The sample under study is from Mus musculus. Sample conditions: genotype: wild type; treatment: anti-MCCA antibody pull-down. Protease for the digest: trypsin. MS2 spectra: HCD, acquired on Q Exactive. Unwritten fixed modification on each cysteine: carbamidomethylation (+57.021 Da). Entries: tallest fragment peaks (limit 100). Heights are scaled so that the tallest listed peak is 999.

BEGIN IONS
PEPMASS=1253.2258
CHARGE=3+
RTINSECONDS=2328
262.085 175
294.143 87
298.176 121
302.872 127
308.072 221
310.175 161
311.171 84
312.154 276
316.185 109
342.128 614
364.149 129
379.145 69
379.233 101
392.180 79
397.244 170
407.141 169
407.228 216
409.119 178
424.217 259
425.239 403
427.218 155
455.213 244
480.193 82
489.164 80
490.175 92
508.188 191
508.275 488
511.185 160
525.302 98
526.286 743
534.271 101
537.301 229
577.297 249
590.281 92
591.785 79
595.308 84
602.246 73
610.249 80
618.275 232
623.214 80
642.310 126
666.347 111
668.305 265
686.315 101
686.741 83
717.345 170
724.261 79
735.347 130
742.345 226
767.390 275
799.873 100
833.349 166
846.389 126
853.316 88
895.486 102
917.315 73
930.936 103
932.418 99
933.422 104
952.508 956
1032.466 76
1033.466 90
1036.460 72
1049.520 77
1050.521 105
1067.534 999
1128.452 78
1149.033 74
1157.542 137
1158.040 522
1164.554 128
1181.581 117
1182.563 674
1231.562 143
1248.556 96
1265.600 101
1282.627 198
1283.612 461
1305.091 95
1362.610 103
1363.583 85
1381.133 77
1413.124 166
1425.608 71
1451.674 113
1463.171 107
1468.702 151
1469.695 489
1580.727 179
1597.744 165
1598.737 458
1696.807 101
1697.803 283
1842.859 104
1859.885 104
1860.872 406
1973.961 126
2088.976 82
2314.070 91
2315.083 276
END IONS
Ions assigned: {"y2": 310.175, "y3": 424.217, "y4": 537.301, "y5": 666.347, "y6": 767.390, "y7": 895.486, "y8": 952.508, "y9": 1067.534, "y9²⁺": 534.271, "y10": 1182.563, "y10²⁺": 591.785, "y11": 1283.612, "y11²⁺": 642.310, "y12": 1469.695, "y12²⁺": 735.347, "y13": 1598.737, "y13²⁺": 799.873, "y14": 1697.803, "y15": 1860.872, "y15²⁺": 930.936, "y16": 1973.961, "y17": 2088.976, "y19": 2315.083, "y19²⁺": 1158.040, "y20²⁺": 1231.562, "y21²⁺": 1305.091, "y22²⁺": 1362.610, "y23²⁺": 1413.124, "y9-H2O": 1049.520, "y9-NH3": 1050.521, "y10-H2O": 1164.554, "y11-H2O": 1265.600, "y12-H2O": 1451.674, "y13-H2O": 1580.727, "y15-H2O": 1842.859, "y19-H2O²⁺": 1149.033, "y23-CH4SO²⁺": 1381.133, "b3-H2O": 311.171, "b3-NH3": 312.154, "b4-NH3": 425.239, "b5-H2O": 525.302, "b5-NH3": 526.286, "b6-NH3": 686.315, "b12-H2O": 1425.608, "internal TC": 262.085, "internal TLT-H2O": 298.176, "internal TLT": 316.185, "internal PED": 342.128, "internal TDF": 364.149, "internal DIY": 392.180, "internal PEDI": 455.213, "internal M(+15.99)PED": 489.164, "internal TDFM(+15.99)": 511.185, "internal PEDIY": 618.275, "internal PEDIYV": 717.345}
Peptide call: QVTLTCMVTDFM(+15.99)PEDIYVEWTN(+0.98)N(+0.98)GKTELNYK
P(correct): 85%
Competing matches: another sequence or form 15%
Modifications: oxidation on M12, deamidation on N22 and deamidation on N23; Formula: C165H249N37O57S3; Precursor error: -8.8 ppm; Matched intensity: 68%; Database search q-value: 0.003